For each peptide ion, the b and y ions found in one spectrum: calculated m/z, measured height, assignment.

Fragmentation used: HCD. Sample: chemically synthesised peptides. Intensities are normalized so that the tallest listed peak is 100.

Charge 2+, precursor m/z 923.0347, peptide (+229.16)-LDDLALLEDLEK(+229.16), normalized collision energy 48
343.254(18.0) = b1
376.276(25.0) = y1
458.281(36.0) = b2
505.318(7.0) = y2
573.308(100.0) = b3
618.402(7.0) = y3
686.392(23.0) = b4
733.429(2.0) = y4
757.429(22.0) = b5
870.513(6.0) = b6

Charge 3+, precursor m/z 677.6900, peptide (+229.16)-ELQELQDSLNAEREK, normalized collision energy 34
147.113(4.9) = y1
359.213(7.3) = b1
373.693(4.9) = y6 2+
430.235(4.9) = y7 2+
432.257(7.3) = y3
472.297(19.5) = b2
473.751(12.2) = y8 2+
531.265(4.9) = y9 2+
561.299(7.3) = y4
595.294(2.4) = y10 2+
600.355(36.6) = b3
632.336(19.5) = y5
651.836(4.9) = y11 2+
729.398(100.0) = b4
746.379(39.0) = y6
842.482(31.7) = b5
859.463(14.6) = y7
946.495(17.1) = y8
970.541(4.9) = b6
1061.522(26.8) = y9
1085.568(7.3) = b7
1189.581(9.8) = y10

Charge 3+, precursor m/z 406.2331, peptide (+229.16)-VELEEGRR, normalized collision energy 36
175.119(54.0) = y1
194.624(56.0) = y3 2+
259.146(33.0) = y4 2+
323.667(2.0) = y5 2+
329.239(35.0) = b1
380.209(21.0) = y6 2+
388.242(11.0) = y3
444.730(14.0) = y7 2+
458.281(100.0) = b2
517.284(5.0) = y4
521.790(9.0) = b7 2+
571.365(37.0) = b3
700.408(24.0) = b4
829.450(5.0) = b5
888.453(4.0) = y7

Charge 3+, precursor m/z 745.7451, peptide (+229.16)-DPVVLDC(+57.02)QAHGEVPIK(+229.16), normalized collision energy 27
345.197(30.8) = b1
376.276(15.4) = y1
504.806(30.8) = y7 2+
586.413(100.0) = y3
640.387(15.4) = b4
682.845(38.5) = b10 2+
684.369(23.1) = y10 2+
685.481(23.1) = y4
711.356(23.1) = b11 2+
753.471(7.7) = b5
775.877(76.9) = b12 2+
814.524(7.7) = y5
825.411(76.9) = b13 2+
868.498(15.4) = b6
871.545(46.1) = y6
946.019(15.4) = y15 2+
1008.604(7.7) = y7
1227.624(15.4) = b9

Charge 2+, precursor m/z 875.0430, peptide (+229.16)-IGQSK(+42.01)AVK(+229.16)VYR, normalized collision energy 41
175.119(100.0) = y1
338.182(28.0) = y2
343.254(84.0) = b1
400.276(46.0) = b2
437.251(15.0) = y3
528.334(36.0) = b3
615.366(29.0) = b4
656.921(15.0) = b8 2+
785.472(58.0) = b5
794.509(18.0) = y4
856.509(50.0) = b6
893.577(8.0) = y5
955.577(32.0) = b7
964.614(14.0) = y6
1134.720(11.0) = y7
1221.752(10.0) = y8
1406.832(37.0) = y10
1574.967(18.0) = b10

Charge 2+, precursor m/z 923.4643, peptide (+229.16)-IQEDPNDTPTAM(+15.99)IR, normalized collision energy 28
175.119(8.0) = y1
288.203(2.0) = y2
343.254(24.0) = b1
471.313(10.0) = b2
506.276(1.0) = y4
600.355(13.0) = b3
704.376(5.0) = y6
715.382(100.0) = b4
805.424(34.0) = y7
926.478(1.0) = b6
1041.505(27.0) = b7
1131.546(23.0) = y10
1142.553(5.0) = b8
1246.573(2.0) = y11

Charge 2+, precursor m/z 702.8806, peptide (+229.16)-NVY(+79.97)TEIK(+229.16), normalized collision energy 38
344.213(96.0) = b1
376.276(100.0) = y1
443.282(45.0) = b2
489.360(45.0) = y2
618.402(17.0) = y3
686.311(21.0) = b3
719.450(24.0) = y4
787.359(6.0) = b4
916.401(26.0) = b5
962.480(16.0) = y5
1029.486(14.0) = b6
1061.548(11.0) = y6

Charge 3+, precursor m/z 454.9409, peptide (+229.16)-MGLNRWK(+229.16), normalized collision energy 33
281.681(3.0) = y2 2+
359.732(7.0) = y3 2+
361.211(12.0) = b1
376.276(100.0) = y1
401.234(69.0) = b5 2+
416.753(4.0) = y4 2+
418.232(36.0) = b2
473.295(1.0) = y5 2+
494.273(10.0) = b6 2+
501.806(26.0) = y6 2+
531.316(36.0) = b3
562.355(60.0) = y2
645.359(13.0) = b4

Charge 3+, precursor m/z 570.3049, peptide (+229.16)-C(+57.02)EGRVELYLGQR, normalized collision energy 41
175.119(100.0) = y1
303.178(6.0) = y2
360.199(21.0) = y3
366.687(19.0) = b4 2+
390.201(12.0) = b1
416.221(4.0) = b5 2+
480.742(40.0) = b6 2+
519.243(21.0) = b2
537.284(28.0) = b7 2+
576.265(9.0) = b3
595.836(33.0) = y10 2+
618.816(39.0) = b8 2+
636.346(38.0) = y5
660.357(6.0) = y11 2+
675.358(11.0) = b9 2+
703.869(15.0) = b10 2+
749.430(35.0) = y6
767.898(14.0) = b11 2+
878.473(24.0) = y7
977.541(20.0) = y8
1073.561(5.0) = b7
1236.624(4.0) = b8

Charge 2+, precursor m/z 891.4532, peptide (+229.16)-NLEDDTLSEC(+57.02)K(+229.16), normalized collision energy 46
344.213(100.0) = b1
376.276(17.0) = y1
457.297(23.0) = b2
536.306(20.0) = y2
586.340(19.0) = b3
665.349(6.0) = y3
701.367(22.0) = b4
752.381(9.0) = y4
816.394(43.0) = b5
865.465(2.0) = y5
917.441(8.0) = b6
966.513(2.0) = y6
1030.525(2.0) = b7

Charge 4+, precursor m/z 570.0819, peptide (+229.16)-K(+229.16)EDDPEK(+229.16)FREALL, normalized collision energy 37
132.102(3.0) = y1
245.186(2.0) = y2
294.218(2.0) = b1 2+
358.739(4.0) = b2 2+
416.252(22.0) = b3 2+
473.766(100.0) = b4 2+
510.631(7.0) = b7 3+
522.292(2.0) = b5 2+
553.350(4.0) = y7 2+
559.654(2.0) = b8 3+
666.398(73.0) = y9 2+
678.381(1.0) = b11 3+
723.911(4.0) = y10 2+
748.435(1.0) = y6
946.525(2.0) = b4

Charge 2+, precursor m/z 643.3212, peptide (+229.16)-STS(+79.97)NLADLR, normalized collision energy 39
175.119(21.0) = y1
288.203(100.0) = y2
317.202(2.0) = b1
403.230(1.0) = y3
418.250(1.0) = b2
587.351(1.0) = y5
699.291(2.0) = b4
998.439(2.0) = b7

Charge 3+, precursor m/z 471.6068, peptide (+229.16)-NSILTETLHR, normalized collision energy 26
156.593(2.0) = y2 2+
175.119(18.0) = y1
213.135(2.0) = y3 2+
263.658(9.0) = y4 2+
312.178(16.0) = y2
328.180(6.0) = y5 2+
344.213(2.0) = b1
378.704(24.0) = y6 2+
425.262(19.0) = y3
431.245(52.0) = b2
435.246(17.0) = y7 2+
526.310(51.0) = y4
544.329(100.0) = b3
619.851(3.0) = b9 2+
655.352(44.0) = y5
657.413(48.0) = b4
756.400(74.0) = y6
758.461(11.0) = b5
869.484(22.0) = y7
887.504(6.0) = b6
988.551(2.0) = b7
1101.635(1.0) = b8